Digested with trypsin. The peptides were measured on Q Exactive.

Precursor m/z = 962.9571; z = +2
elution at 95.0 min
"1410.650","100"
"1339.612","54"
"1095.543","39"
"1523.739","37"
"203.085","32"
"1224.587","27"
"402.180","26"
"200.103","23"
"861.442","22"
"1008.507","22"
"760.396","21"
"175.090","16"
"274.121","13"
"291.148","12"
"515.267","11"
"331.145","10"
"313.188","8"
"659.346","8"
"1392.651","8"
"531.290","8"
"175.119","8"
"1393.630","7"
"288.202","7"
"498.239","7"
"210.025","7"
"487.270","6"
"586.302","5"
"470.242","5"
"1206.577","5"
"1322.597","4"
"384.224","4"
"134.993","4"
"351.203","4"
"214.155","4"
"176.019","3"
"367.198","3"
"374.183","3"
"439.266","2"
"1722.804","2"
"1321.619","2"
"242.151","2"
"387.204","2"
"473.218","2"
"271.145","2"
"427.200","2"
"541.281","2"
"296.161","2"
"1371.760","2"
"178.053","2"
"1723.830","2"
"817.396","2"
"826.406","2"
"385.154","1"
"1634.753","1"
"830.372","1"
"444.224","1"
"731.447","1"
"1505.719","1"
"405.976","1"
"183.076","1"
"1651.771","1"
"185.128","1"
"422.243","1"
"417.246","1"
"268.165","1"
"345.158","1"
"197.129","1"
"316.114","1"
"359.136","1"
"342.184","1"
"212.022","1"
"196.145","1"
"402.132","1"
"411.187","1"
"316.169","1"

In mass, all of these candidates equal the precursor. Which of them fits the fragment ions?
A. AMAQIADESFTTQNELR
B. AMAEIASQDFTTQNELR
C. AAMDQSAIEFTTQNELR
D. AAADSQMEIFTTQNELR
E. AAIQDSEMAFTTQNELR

Answer: A
Matched b and y fragment ions: 20 for A, 13 for B, 11 for C, 8 for D and 10 for E.

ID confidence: 0.99
Peak identities:
ion	m/z
a2	175.090
y1	175.119
int(IA)	185.128
int(AQ)	200.103
b2	203.085
int(QI-CO)	214.155
int(QI)	242.151
b3	274.121
y2	288.202
int(AQI)	313.188
int(ADE)	316.114
int(MAQ)	331.145
a4	374.183
int(AQIA)	384.224
b4-NH3	385.154
b4	402.180
y3	417.246
int(MAQI)	444.224
a5	487.270
b5-NH3	498.239
b5	515.267
y4	531.290
b6	586.302
y5	659.346
y6	760.396
y14-H2O^2	817.396
y14^2	826.406
b8	830.372
y7	861.442
y8	1008.507
y9	1095.543
y10-H2O	1206.577
y10	1224.587
y11-NH3	1322.597
y11	1339.612
y12-H2O	1392.651
y12-NH3	1393.630
y12	1410.650
y13-H2O	1505.719
y13	1523.739
y14-NH3	1634.753